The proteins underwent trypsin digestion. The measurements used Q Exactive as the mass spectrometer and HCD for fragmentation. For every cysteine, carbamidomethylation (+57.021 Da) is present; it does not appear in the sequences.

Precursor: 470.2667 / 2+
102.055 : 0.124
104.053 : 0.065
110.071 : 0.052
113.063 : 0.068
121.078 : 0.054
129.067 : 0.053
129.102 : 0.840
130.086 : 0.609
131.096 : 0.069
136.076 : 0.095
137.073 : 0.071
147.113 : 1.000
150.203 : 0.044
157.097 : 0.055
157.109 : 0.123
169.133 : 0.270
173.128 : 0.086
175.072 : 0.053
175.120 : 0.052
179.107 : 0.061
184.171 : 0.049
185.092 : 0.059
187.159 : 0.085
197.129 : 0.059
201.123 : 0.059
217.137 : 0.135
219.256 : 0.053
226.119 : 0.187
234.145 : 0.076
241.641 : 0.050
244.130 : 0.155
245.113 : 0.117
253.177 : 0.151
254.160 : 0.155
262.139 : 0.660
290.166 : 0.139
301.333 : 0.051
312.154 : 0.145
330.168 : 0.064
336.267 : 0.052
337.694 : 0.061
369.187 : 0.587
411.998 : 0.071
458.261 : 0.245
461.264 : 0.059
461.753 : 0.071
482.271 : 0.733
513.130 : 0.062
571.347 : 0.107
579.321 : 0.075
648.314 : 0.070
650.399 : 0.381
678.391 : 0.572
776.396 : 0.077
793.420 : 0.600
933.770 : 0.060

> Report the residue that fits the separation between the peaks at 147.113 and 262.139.
Subtraction gives 115.026, which matches the residue mass of aspartate (D) (115.027).

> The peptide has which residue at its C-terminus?
It is lysine (K).

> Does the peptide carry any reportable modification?
No, none.

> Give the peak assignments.
y(1) = 147.11, y(2) = 262.14, y(4) = 458.26, y(5) = 571.35, b(2) = 254.16, b(3) = 369.19, b(4) = 482.27, b(4)(2+) = 241.64, b(5) = 579.32, b(5)(2+) = 290.17, b(6) = 678.39, b(7) = 793.42, y(1)-H2O = 129.10, y(1)-NH3 = 130.09, y(2)-H2O = 244.13, y(2)-NH3 = 245.11, b(7)-NH3 = 776.40, a(6) = 650.40, prec-H2O(2+) = 461.26, prec-NH3(2+) = 461.75, int PV-CO = 169.13, int PV = 197.13, int PVD = 312.15

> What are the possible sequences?
1. RPDIPVDK (confidence 99%)